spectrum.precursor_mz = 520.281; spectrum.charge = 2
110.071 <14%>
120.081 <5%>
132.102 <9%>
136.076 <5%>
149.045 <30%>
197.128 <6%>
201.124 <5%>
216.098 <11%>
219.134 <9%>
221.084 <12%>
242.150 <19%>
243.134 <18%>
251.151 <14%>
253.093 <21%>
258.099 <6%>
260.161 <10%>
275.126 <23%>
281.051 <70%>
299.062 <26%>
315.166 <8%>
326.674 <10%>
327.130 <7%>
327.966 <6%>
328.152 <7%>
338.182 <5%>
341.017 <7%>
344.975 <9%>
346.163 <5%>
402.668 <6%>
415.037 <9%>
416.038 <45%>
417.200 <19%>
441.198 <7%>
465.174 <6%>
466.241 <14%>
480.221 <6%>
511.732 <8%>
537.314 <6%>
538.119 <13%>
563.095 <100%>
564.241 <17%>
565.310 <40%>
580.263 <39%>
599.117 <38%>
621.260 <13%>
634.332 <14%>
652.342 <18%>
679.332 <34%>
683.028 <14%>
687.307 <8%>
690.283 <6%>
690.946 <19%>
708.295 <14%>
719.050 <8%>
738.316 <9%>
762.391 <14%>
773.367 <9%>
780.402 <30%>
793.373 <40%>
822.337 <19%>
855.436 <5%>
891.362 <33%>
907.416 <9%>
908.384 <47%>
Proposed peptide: IHSQVSQQL
Conf.: almost certain, 99%
PTMs: none | Monoisotopic mass: 1038.5458 Da | Matched intensity: 21% | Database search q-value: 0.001 | Protein match: Toll-like receptor 9 (TLR9, Q9NR96) | Location: 587-595 | Protein's organism: Homo sapiens | Neutral mass: 1038.547 Da | Order taken from the database: I1-H2
Matched peaks:
- 110.071: Imm-H
- 132.102: y1+
- 242.150: y2-H2O+
- 243.134: y2-NH3+
- 251.151: b2+
- 260.161: y2+
- 326.674: b6++
- 338.182: b3+
- 466.241: b4+
- 537.314: a5+
- 565.310: b5+
- 634.332: b6-H2O+
- 652.342: b6+
- 762.391: b7-H2O+
- 780.402: b7+
Looks chimeric with: HHAAYVNNL, charge 2, m/z 519.76; its peaks: b2+ 275.126, b3+ 346.163, b4+ 417.200, b5+ 580.263, b6+ 679.332, b7+ 793.373, b8+ 907.416

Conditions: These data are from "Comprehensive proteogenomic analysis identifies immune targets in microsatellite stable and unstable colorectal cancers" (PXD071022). Sample organism: Homo sapiens. Sample conditions: material: primary tumor tissue (colon); clinical group: colorectal adenocarcinoma; extract: HLA class I peptides (W6/32 immunoprecipitation). Data were acquired on peptides that had not been treated with a protease. Mass spectrometer: Orbitrap Ascend.